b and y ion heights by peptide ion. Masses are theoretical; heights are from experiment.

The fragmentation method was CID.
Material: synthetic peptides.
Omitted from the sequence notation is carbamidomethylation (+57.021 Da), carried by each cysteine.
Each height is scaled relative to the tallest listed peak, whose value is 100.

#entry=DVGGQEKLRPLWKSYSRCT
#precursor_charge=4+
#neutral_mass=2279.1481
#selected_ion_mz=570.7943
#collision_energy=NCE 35
[215.103,2] (b2+), [492.267,1] (b9++), [503.284,1] (b13+++), [523.229,3] (y4+), [532.295,1] (b14+++), [670.351,6] (y16+++), [686.293,3] (y5+), [689.358,2] (y17+++)
[690.375,100] (b12++), [754.423,9] (b13++), [773.325,5] (y6+), [783.914,1] (y12++)

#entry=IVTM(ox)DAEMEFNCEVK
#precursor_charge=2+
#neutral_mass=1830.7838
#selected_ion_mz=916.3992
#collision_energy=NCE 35
[314.207,1] (b3+), [375.224,5] (y3+), [461.243,4] (b4+), [463.208,3] (y7++), [528.728,3] (y8++), [535.254,11] (y4+), [576.270,8] (b5+), [628.768,3] (y10++)
[647.307,12] (b6+), [649.297,28] (y5+), [776.349,12] (b7+), [796.366,42] (y6+), [810.323,77] (y13++), [859.857,11] (y14++), [907.390,100] (b8+), [925.408,27] (y7+)
[1036.433,15] (b9+), [1056.449,41] (y8+), [1183.501,14] (b10+), [1185.491,40] (y9+), [1256.529,15] (y10+), [1297.544,5] (b11+), [1371.556,18] (y11+), [1457.575,3] (b12+)
[1518.591,3] (y12+), [1586.617,6] (b13+), [1619.639,7] (y13+), [1685.686,10] (b14+)

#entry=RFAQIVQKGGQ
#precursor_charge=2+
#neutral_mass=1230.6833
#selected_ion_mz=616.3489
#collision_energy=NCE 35
[204.098,1] (y2+), [259.140,1] (y5++), [261.119,7] (y3+), [304.177,2] (b2+), [308.682,7] (b5++), [358.216,2] (b6++), [375.214,6] (b3+), [389.214,45] (y4+)
[464.764,4] (y9++), [486.293,4] (b8++), [503.272,35] (b4+), [514.804,32] (b9++), [517.273,16] (y5+), [543.314,45] (b10++), [715.425,100] (b6+), [729.425,6] (y7+)
[843.484,98] (b7+), [857.484,1] (y8+), [928.521,2] (y9+), [971.578,32] (b8+), [1028.600,2] (b9+), [1075.589,2] (y10+), [1085.621,8] (b10+)

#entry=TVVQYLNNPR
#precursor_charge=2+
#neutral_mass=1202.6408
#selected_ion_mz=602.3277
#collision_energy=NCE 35
[175.119,1] (y1+), [201.123,13] (b2+), [272.172,40] (y2+), [300.192,10] (b3+), [386.215,21] (y3+), [428.250,10] (b4+), [452.735,10] (y7++), [500.258,37] (y4+)
[502.270,100] (y8++), [551.804,1] (y9++), [591.314,16] (b5+), [613.342,37] (y5+), [704.398,14] (b6+), [776.405,62] (y6+), [818.441,9] (b7+), [904.464,40] (y7+)
[932.484,26] (b8+), [1003.532,29] (y8+)

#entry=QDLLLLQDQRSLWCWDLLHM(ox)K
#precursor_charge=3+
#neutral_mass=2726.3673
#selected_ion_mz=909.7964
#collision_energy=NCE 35
[294.148,8] (y2+), [357.177,14] (b3+), [431.207,12] (y3+), [470.261,11] (b4+), [544.291,8] (y4+), [559.760,3] (y8++), [583.345,8] (b5+), [612.341,3] (b10++)
[652.799,8] (y9++), [655.857,9] (b11++), [657.375,23] (y5+), [696.429,8] (b6+), [709.341,5] (y10++), [712.399,3] (b12++), [752.857,3] (y11++), [772.402,14] (y6+)
[805.438,8] (b13++), [824.488,5] (b7+), [830.908,6] (y12++), [885.454,3] (b14++), [894.937,23] (y13++), [939.515,6] (b8+), [952.451,31] (y14++), [958.482,20] (y7+)
[978.493,3] (b15++), [1016.480,56] (y15++), [1036.007,3] (b16++), [1067.573,5] (b9+), [1073.022,100] (y16++), [1092.549,8] (b17++), [1118.512,23] (y8+), [1129.564,84] (y17++)
[1149.091,2] (b18++), [1186.106,36] (y18++), [1217.620,20] (b19++), [1223.674,2] (b10+), [1291.138,3] (b20++), [1300.162,6] (y20++), [1304.591,19] (y9+), [1417.676,2] (y10+)
[1423.790,9] (b12+), [1504.708,3] (y11+), [1609.870,5] (b13+)

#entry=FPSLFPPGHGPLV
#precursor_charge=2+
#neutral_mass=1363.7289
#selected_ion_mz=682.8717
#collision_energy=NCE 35
[245.128,3] (b2+), [328.223,2] (y3+), [332.160,3] (b3+), [385.245,4] (y4+), [387.219,3] (y8++), [445.245,12] (b4+), [460.753,5] (y9++), [490.753,2] (b9++)
[517.295,2] (y10++), [519.264,3] (b10++), [522.303,6] (y5+), [560.811,3] (y11++), [567.790,3] (b11++), [579.325,5] (y6+), [592.313,37] (b5+), [609.338,20] (y12++)
[624.332,20] (b12++), [676.378,4] (y7+), [773.430,100] (y8+), [786.419,2] (b7+), [843.440,2] (b8+), [920.499,28] (y9+), [980.499,8] (b9+), [1033.583,6] (y10+)
[1037.520,4] (b10+), [1120.615,7] (y11+)

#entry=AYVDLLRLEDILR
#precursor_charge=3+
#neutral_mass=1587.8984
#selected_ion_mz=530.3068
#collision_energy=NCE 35
[175.119,1] (y1+), [235.108,12] (b2+), [334.176,4] (b3+), [401.287,3] (y3+), [416.240,6] (b7++), [449.203,2] (b4+), [457.775,4] (y7++), [472.782,1] (b8++)
[514.317,10] (y8++), [516.314,7] (y4+), [562.287,3] (b5+), [570.859,4] (y9++), [628.372,35] (y10++), [645.357,3] (y5+), [675.371,3] (b6+), [677.906,100] (y11++)
[758.441,3] (y6+), [759.438,5] (y12++), [831.472,2] (b7+)

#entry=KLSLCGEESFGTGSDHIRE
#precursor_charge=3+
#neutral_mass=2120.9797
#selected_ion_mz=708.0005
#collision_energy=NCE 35
[242.186,6] (b2+), [277.656,10] (y4++), [304.162,16] (y2+), [329.218,2] (b3+), [378.685,5] (y6++), [407.196,16] (y7++), [417.246,14] (y3+), [442.302,6] (b4+)
[457.720,11] (y8++), [459.223,5] (b8++), [486.231,19] (y9++), [502.740,5] (b9++), [554.305,25] (y4+), [559.765,19] (y10++), [576.274,5] (b10++), [602.333,13] (b5+)
[603.281,21] (y11++), [604.784,6] (b11++), [655.308,5] (b12++), [659.354,48] (b6+), [667.802,8] (y12++), [669.331,21] (y5+), [683.819,3] (b13++), [727.335,3] (b14++)
[732.323,3] (y13++), [756.363,21] (y6+), [760.834,21] (y14++), [784.849,3] (b15++), [788.397,10] (b7+), [813.385,59] (y7+), [840.850,40] (y15++), [853.378,22] (b16++)
[897.392,19] (y16++), [909.920,16] (b17++), [914.433,24] (y8+), [917.440,17] (b8+), [940.908,100] (y17++), [971.454,43] (y9+), [987.971,19] (b18++), [997.450,76] (y18++)
[1004.472,22] (b9+), [1118.522,8] (y10+), [1151.540,14] (b10+), [1205.555,6] (y11+), [1208.562,10] (b11+), [1309.609,3] (b12+), [1334.597,3] (y12+), [1568.690,2] (b15+)

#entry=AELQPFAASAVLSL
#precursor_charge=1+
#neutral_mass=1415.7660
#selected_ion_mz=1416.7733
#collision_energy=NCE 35
[686.351,2] (b6+), [731.430,2] (y8+), [757.388,20] (b7+), [828.425,22] (b8+), [915.457,12] (b9+), [975.551,27] (y10+), [986.494,28] (b10+), [1085.563,99] (b11+)
[1103.609,4] (y11+), [1198.647,100] (b12+), [1216.694,3] (y12+), [1285.679,72] (b13+)

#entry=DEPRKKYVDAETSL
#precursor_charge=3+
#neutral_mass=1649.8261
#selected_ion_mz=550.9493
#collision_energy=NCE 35
[219.134,11] (y2+), [245.077,3] (b2+), [320.182,2] (y3+), [498.231,2] (b4+), [508.780,3] (b8++), [513.261,10] (y9++), [520.261,1] (y5+), [566.293,6] (b9++)
[601.812,4] (b10++), [666.333,16] (b11++), [703.886,4] (y12++), [716.857,84] (b12++), [760.373,100] (b13++)

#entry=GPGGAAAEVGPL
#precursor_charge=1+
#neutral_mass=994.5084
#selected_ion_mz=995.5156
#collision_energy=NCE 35
[340.162,3] (b5+), [385.245,4] (y4+), [411.199,7] (b6+), [482.236,11] (b7+), [514.287,2] (y5+), [585.324,6] (y6+), [611.278,35] (b8+), [656.361,4] (y7+)
[710.347,100] (b9+), [727.398,1] (y8+), [767.368,62] (b10+), [784.420,3] (y9+), [841.441,6] (y10+), [864.421,5] (b11+), [938.494,2] (y11+)

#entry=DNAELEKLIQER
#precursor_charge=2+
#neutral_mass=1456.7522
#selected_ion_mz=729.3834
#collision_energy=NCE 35
[230.077,8] (b2+), [301.114,11] (b3+), [304.162,8] (y2+), [393.745,2] (y6++), [430.157,11] (b4+), [432.220,25] (y3+), [458.267,1] (y7++), [514.809,4] (y8++)
[543.241,7] (b5+), [545.304,46] (y4+), [577.806,1] (b10++), [579.330,11] (y9++), [614.848,33] (y10++), [658.388,53] (y5+), [672.284,100] (b6+), [786.483,51] (y6+)
[800.378,4] (b7+), [913.463,17] (b8+), [915.526,55] (y7+), [1026.547,12] (b9+), [1028.610,43] (y8+), [1154.605,3] (b10+), [1157.652,12] (y9+), [1228.690,2] (y10+)
[1283.648,7] (b11+)

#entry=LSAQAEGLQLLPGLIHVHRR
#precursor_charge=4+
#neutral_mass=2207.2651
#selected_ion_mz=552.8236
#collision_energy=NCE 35
[201.123,1] (b2+), [362.221,17] (y9+++), [400.219,9] (b4+), [437.610,3] (y11+++), [471.256,2] (b5+), [480.297,12] (y12+++), [494.302,3] (y8++), [517.991,3] (y13+++)
[536.998,6] (y14+++), [542.828,100] (y9++), [580.013,2] (y15+++), [599.370,18] (y10++), [600.299,27] (b6+), [603.692,7] (y16+++), [646.378,2] (y17+++), [655.912,47] (y11++)
[657.320,20] (b7+), [670.057,11] (y18+++), [699.068,3] (y19+++), [704.406,1] (y5+), [719.941,24] (y12++), [770.404,5] (b8+), [804.994,2] (y14++), [898.463,14] (b9+)
[1011.547,18] (b10+), [1124.631,1] (b11+)

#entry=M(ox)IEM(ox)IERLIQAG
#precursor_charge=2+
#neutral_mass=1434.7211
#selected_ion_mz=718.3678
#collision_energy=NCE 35
[275.135,7] (y3+), [388.219,2] (y4+), [390.169,1] (b3+), [468.220,2] (b7++), [501.303,1] (y5+), [524.762,20] (b8++), [581.304,39] (b9++), [644.850,2] (y11++)
[645.333,88] (b10++), [650.289,3] (b5+), [657.404,3] (y6+), [680.852,100] (b11++), [779.331,3] (b6+), [786.447,3] (y7+), [899.531,1] (y8+), [935.432,3] (b7+)
[1048.517,13] (b8+), [1161.601,41] (b9+), [1175.609,2] (y10+)